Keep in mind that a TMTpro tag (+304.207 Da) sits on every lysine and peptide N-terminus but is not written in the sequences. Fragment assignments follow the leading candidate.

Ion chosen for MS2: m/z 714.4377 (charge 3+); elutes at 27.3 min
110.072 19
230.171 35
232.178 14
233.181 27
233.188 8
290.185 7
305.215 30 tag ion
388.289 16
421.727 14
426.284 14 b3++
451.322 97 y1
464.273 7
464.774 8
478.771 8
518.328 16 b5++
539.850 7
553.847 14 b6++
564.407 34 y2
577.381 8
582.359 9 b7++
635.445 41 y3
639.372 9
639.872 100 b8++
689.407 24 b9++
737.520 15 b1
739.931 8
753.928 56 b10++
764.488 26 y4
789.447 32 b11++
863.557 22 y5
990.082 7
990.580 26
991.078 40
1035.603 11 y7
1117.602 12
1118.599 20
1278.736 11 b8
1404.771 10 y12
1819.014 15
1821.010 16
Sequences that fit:
  KGGPSAGDVEAIK [99%]
Molecular formula: C76[13C]21H164N18[15N]6O28; Mass error: +11.2 ppm; Share of listed intensity explained: 63%; Cleavages seen: 10 of 12; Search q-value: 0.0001; Protein: U2 small nuclear ribonucleoprotein A' (Snrpa1, P57784); Position in protein: 193-205

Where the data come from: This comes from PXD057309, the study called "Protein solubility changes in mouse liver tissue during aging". This sample is of Mus musculus origin. The sample: run type: fraction series; material: liver; fraction: 48. enzyme=trypsin. Instrument used: Orbitrap Exploris 480. Fragmentation used: HCD.